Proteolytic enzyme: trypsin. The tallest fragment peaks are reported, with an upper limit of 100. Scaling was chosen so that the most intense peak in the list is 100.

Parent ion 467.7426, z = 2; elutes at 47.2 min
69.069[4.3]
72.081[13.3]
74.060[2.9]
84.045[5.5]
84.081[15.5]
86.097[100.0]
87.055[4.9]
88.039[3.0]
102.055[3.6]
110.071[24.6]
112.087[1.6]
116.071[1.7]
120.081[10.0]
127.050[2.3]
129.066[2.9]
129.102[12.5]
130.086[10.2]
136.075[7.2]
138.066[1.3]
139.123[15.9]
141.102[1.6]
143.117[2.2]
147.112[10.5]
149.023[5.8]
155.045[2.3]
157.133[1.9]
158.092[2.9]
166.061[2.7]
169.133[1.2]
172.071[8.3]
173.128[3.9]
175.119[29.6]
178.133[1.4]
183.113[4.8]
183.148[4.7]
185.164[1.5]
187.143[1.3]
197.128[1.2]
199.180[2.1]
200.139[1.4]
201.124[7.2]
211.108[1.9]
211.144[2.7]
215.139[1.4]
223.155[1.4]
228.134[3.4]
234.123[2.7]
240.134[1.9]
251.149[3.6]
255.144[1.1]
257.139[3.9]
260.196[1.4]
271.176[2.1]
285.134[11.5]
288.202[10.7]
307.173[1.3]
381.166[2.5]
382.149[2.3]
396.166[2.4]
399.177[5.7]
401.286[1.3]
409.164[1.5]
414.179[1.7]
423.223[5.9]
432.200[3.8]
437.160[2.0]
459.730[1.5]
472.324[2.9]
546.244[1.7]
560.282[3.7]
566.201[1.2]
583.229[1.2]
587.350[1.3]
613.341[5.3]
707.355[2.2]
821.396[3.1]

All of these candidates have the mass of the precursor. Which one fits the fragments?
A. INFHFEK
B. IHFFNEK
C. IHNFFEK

A fits best. b and y ions matched in the spectrum: 6 for A, 3 for B and 4 for C.

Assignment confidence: 99%
Fragment assignments: 86.10 immonium L/I, 110.07 immonium H, 84.08 immonium K-NH3, 129.10 y1-H2O+, 147.11 y1+, 130.09 y1-NH3+, 120.08 immonium F, 423.22 y3+, 399.18 internal NFH, 84.05 immonium E-H2O, 87.06 immonium N, 432.20 internal FHF, 560.28 y4+, 102.06 immonium E, 228.13 b2+, 821.40 y6+, 396.17 internal HFE-H2O, 707.36 y5+, 211.11 b2-NH3+, 414.18 internal HFE, 546.24 internal NFHF, 200.14 a2+